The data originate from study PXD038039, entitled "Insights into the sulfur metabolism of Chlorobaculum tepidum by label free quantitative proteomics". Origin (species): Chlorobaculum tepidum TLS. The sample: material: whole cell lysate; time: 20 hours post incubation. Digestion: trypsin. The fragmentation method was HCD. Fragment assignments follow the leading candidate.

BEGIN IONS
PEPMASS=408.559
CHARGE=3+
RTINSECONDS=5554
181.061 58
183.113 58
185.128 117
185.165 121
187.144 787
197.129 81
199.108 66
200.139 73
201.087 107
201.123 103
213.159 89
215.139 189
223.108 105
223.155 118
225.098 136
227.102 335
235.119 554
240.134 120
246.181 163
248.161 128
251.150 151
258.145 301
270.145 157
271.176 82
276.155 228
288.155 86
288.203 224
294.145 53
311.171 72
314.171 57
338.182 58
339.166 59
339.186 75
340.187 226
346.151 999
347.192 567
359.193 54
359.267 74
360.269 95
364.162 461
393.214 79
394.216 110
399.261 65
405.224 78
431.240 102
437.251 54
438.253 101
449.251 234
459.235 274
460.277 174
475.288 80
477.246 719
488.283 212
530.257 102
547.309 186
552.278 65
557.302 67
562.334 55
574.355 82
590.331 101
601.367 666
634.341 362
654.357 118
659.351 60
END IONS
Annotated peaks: [(183.113, "int. LS-H2O"), (185.128, "int. IA"), (199.108, "int. PE-CO"), (201.087, "int. AE"), (201.123, "int. LS"), (227.102, "int. PE"), (235.119, "b2"), (258.145, "y2-H2O"), (270.145, "int. LSS-H2O"), (276.155, "y2"), (288.155, "int. LSS"), (314.171, "int. IAE"), (339.186, "b6 2+"), (340.187, "int. PEI"), (346.151, "b3-H2O"), (347.192, "y3"), (359.193, "int. SSIA"), (364.162, "b3"), (449.251, "a4"), (459.235, "b4-H2O"), (460.277, "y4"), (477.246, "b4"), (547.309, "y5"), (562.334, "a5"), (590.331, "b5"), (634.341, "y6"), (659.351, "b6-H2O")]
Sequence: HPEILSSIAEK (prob. 0.99)
Modified residues: none | Molecular formula: C54H90N14O18 | Calculated mass: 1222.6558 Da | Explained intensity: 57% | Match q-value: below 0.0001 | Species: Chlorobaculum tepidum | Stretches of unproven order: H1-P2, E10-K11